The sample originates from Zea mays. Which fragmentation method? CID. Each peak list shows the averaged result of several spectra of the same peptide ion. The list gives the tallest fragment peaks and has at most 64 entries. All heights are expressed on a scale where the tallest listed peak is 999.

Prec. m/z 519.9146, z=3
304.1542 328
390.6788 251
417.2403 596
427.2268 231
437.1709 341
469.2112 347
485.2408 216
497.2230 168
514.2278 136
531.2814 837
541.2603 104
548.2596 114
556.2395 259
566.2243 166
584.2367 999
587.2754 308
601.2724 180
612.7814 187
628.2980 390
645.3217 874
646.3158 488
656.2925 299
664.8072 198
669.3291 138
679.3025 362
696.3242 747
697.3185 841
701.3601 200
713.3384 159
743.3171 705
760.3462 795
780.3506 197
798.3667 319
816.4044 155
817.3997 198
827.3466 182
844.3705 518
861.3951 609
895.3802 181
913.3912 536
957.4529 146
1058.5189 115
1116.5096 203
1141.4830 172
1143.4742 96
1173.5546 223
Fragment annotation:
304.1542 y2 +ER
417.2403 y3 +I
531.2814 y4 +N
645.3217 y5 +N
760.3462 y6 +D
861.3951 y7 +T
437.1709 b4
584.2367 b5 +F
697.3185 b6 +I
798.3667 b7 +T
913.3912 b8 +D
1141.4830 b10 +NN
628.2980 y5-NH3
743.3171 y6-NH3
844.3705 y7-NH3
957.4529 y8-NH3
664.8072 y11-NH3 2+
713.3384 y12-NH3 2+
566.2243 b5-H2O
679.3025 b6-H2O
780.3506 b7-H2O
390.6788 b7-H2O 2+
895.3802 b8-H2O
556.2395 a5
669.3291 a6
469.2112 int. PSHF
485.2408 int. SHFI
646.3158 y5 isotope
Top hit: DPSHFITDNNIER, confident, 99%
Modified residues: none
Chemical formula: C66H100N20O24
Share of listed intensity explained: 76%